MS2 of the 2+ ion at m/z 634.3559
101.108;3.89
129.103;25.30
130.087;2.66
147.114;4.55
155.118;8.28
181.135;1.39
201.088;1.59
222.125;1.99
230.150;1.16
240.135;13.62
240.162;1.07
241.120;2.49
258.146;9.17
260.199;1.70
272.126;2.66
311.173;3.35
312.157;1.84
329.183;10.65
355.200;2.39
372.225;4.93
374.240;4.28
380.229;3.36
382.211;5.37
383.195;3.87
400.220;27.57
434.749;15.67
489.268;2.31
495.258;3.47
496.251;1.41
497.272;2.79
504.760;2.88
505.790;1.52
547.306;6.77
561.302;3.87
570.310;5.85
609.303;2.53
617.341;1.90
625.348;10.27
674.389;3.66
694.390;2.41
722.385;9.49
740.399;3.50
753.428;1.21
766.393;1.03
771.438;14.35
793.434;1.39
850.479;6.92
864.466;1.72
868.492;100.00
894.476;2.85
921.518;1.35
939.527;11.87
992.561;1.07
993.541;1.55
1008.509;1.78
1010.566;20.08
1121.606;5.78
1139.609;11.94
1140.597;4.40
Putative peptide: KEAAPPGKDNIK [secure, 99%]
Chemical formula: C55H94N16O18
Calculated mass: 1266.6932 Da
Error: +3.2 ppm
Intensity explained: 89%
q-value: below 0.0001
Precursor neutral mass: 1266.697 Da
Annotated peaks: 147.114 = y1 | 260.199 = y2 | 374.240 = y3 | 489.268 = y4 | 674.389 = y6 | 771.438 = y7 | 868.492 = y8 | 434.749 = y8^2 | 939.527 = y9 | 1010.566 = y10 | 505.790 = y10^2 | 1139.609 = y11 | 570.310 = y11^2 | 258.146 = b2 | 329.183 = b3 | 400.220 = b4 | 497.272 = b5 | 894.476 = b9 | 1008.509 = b10 | 504.760 = b10^2 | 1121.606 = b11 | 561.302 = b11^2 | 129.103 = y1-H2O | 130.087 = y1-NH3 | 753.428 = y7-H2O | 850.479 = y8-H2O | 921.518 = y9-H2O | 992.561 = y10-H2O | 993.541 = y10-NH3 | 240.135 = b2-H2O | 241.120 = b2-NH3 | 311.173 = b3-H2O | 312.157 = b3-NH3 | 382.211 = b4-H2O | 383.195 = b4-NH3 | 496.251 = b10-NH3^2 | 101.108 = a1 | 230.150 = a2 | 372.225 = a4 | 625.348 = prec-H2O^2 | 201.088 = internal EA | 272.126 = internal EAA | 380.229 = internal PPGK | 495.258 = internal PPGKD | 609.303 = internal PPGKDN

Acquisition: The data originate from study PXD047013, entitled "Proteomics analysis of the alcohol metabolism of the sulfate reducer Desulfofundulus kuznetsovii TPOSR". Species sampled: Desulfofundulus sp. TPOSR. Experimental condition: strain: TPOSR (DSM 110707); genome: GCF_011393055.1; material: cells; treatment: lactate (20 mM) as electron donor; time: mid-exponential phase. Protein cleavage by trypsin. Spectra were recorded on Orbitrap Exploris 480 using HCD fragmentation.